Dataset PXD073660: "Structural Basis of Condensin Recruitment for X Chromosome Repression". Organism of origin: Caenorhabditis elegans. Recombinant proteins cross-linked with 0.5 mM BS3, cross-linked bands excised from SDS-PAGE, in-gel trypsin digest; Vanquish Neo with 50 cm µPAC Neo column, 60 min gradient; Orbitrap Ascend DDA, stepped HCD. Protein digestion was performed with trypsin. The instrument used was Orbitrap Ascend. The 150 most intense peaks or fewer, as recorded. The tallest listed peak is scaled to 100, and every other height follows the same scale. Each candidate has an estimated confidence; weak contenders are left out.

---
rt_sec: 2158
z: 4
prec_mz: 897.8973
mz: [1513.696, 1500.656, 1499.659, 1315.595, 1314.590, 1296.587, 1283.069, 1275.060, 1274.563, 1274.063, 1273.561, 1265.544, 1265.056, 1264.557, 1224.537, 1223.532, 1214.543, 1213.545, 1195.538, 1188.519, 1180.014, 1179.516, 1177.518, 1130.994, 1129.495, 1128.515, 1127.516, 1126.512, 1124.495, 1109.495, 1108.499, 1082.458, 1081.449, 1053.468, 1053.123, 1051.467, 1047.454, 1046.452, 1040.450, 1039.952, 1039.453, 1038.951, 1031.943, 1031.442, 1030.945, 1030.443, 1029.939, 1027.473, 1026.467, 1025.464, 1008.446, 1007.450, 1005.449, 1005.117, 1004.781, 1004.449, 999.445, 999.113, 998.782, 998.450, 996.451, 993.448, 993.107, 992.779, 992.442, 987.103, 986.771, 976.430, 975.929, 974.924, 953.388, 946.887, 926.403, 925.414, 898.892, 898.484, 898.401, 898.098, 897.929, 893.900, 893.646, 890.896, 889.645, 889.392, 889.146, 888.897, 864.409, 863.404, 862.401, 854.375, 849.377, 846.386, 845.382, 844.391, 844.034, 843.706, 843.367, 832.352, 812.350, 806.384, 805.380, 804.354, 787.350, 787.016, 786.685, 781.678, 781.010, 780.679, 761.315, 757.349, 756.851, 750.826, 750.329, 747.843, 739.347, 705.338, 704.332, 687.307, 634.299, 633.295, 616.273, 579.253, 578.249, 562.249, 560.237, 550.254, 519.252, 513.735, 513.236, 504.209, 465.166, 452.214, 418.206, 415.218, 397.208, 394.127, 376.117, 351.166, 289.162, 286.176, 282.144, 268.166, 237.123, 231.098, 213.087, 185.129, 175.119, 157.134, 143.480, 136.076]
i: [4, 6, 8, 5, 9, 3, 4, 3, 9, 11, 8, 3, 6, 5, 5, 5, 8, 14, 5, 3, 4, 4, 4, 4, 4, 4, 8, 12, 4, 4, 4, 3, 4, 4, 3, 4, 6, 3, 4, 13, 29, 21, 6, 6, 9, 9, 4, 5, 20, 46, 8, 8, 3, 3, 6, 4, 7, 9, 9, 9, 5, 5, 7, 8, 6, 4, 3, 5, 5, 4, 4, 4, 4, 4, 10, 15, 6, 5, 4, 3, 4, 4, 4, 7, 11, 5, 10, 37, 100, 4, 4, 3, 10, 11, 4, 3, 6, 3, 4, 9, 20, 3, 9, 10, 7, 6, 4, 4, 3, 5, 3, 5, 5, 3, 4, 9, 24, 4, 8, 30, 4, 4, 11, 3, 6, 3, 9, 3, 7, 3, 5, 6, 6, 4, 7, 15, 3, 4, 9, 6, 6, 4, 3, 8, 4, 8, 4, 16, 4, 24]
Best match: ALTEM(+31.99)PDYQAADERPNNQPTTSTYGTANTENR
Chance of being right: 90%
Formula: C146H226N44O60S
Calculated monoisotopic mass: 3587.5707 Da
Explained intensity: 70%
Source protein: Condensin complex subunit dpy-26 (dpy-26, G5EGE9)
Order not fixed by the main ion series: A1-L2, P6-Y8, D12-R14, P15-N17, P19-T20
Labelled peaks:
imm Y	136.076
a2	157.134
y1	175.119
b2	185.129
int PD	213.087
int TE	231.098
b3-H2O	268.166
b3	286.176
y2	289.162
int M(+31.99)PD	376.117
int TEM(+31.99)	394.127
b4-H2O	397.208
b4	415.218
y3	418.206
int PDYQ	504.209
y9^2+	513.236
y9^2+ M+1	513.735
y4	519.252
a5	550.254
b5-H2O	560.237
b5	578.249
b5 M+1	579.253
y5-NH3	616.273
y5	633.295
y5 M+1	634.299
y6-NH3	687.307
y6	704.332
y6 M+1	705.338
y14-H2O^2+	747.843
y14^2+	756.851
y14^2+ M+1	757.349
y7	805.380
y7 M+1	806.384
b14^2+	812.350
y8-H2O	844.391
y8-NH3	845.382
y8-NH3 M+1	846.386
y8	862.401
y8 M+1	863.404
y8 M+2	864.409
parent-NH3^4+	893.646
parent-NH3^4+ M+1	893.900
y17-NH3^2+	926.403
b8	953.388
b17^2+	974.924
y27^3+	1004.449
y27^3+ M+1	1004.781
y27^3+ M+2	1005.117
y27^3+ M+3	1005.449
y9-H2O	1007.450
y9-NH3	1008.446
y9	1025.464
y9 M+1	1026.467
y9 M+2	1027.473
b18-H2O^2+	1029.939
b18-NH3^2+	1030.443
b18-NH3^2+ M+1	1030.945
b18-NH3^2+ M+2	1031.442
b18-NH3^2+ M+3	1031.943
b18^2+	1038.951
b18^2+ M+1	1039.453
b18^2+ M+2	1039.952
b18^2+ M+3	1040.450
b9	1081.449
b9 M+1	1082.458
y10-H2O	1108.499
y10-NH3	1109.495
y10	1126.512
y10 M+1	1127.516
y10 M+2	1128.515
b20-NH3^2+	1129.495
b21-H2O^2+	1179.516
b21-H2O^2+ M+1	1180.014
b21^2+	1188.519
y11-H2O	1195.538
y11	1213.545
y11 M+1	1214.543
b11	1223.532
b11 M+1	1224.537
b23-H2O^2+	1273.561
b23-H2O^2+ M+1	1274.063
b23-H2O^2+ M+2	1274.563
b23-H2O^2+ M+3	1275.060
y12-H2O	1296.587
y12	1314.590
y12 M+1	1315.595